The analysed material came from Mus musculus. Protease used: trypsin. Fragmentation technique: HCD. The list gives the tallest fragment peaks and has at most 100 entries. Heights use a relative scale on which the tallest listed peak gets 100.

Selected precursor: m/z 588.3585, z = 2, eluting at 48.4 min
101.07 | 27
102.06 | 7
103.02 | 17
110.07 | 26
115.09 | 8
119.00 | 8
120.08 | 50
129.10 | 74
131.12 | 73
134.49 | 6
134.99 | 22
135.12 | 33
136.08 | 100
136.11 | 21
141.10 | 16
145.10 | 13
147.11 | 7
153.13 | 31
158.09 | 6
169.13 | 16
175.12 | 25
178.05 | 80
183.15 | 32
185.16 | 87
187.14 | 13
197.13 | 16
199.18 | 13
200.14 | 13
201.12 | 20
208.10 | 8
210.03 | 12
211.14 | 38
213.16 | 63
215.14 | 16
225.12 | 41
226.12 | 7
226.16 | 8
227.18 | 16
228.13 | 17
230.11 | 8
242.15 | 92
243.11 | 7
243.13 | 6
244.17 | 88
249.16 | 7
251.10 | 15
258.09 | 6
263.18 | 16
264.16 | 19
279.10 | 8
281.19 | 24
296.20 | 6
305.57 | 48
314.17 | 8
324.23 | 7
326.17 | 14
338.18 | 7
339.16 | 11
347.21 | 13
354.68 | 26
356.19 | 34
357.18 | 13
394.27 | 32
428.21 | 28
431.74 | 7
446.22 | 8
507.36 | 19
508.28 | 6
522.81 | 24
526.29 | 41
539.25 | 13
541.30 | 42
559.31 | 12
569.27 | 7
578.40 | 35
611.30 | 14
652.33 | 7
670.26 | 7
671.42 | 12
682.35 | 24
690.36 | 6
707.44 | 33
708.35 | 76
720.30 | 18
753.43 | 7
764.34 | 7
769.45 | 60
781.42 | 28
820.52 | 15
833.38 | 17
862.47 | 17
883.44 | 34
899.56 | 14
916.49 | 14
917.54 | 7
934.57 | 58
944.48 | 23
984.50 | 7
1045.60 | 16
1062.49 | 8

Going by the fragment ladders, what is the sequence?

At charge 2+, a precursor m/z of 588.3585 gives a neutral mass of 1174.702 Da.

Start at 19.018 (water plus a proton) and follow the y series from the C-terminus:
y1 153.13: +134.11 = K(+6.02)
y2 281.19: +128.06 = Q
y3 394.27: +113.08 = L/I
y4 507.36: +113.09 = L/I
y5 578.40: +71.04 = A
y6 707.44: +129.04 = E
y7 820.52: +113.08 = L/I
y8 934.57: +114.05 = N
From the final y ion to the whole peptide (MH+): 241.14 = a gap, perhaps L/I + Q

b series, read from the N-terminus, starting from a proton (1.007):
b2 242.15: +241.14 = a gap, perhaps L/I + Q
b3 356.19: +114.04 = N

Reading, N- to C-terminus: <241.14>NLEALLQK[Label:13C(6)] (unresolved stretches are given as masses). Mass does not tell L from I, so L stands for either.

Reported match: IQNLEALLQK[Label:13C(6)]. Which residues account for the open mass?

The gap of 241.14 is IQ, calculated 241.143.
Total: 1174.702 Da calculated, 1174.702 Da from the precursor.

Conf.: firm
Interpreted peaks:
101.07,imm(Q)
102.06,imm(E)
135.12,y1-18
136.11,y1-17
153.13,y1
225.12,b2-17
242.15,b2
263.18,y2-18
264.16,y2-17
281.19,y2
314.17,internal LEA
338.18,b3-18
339.16,b3-17
356.19,b3
357.18,internal NLE
394.27,y3
428.21,internal NLEA
507.36,y4
522.81,y9-18^2+
578.40,y5
652.33,b6-17
707.44,y6
820.52,y7
917.54,y8-17
934.57,y8
1045.60,y9-17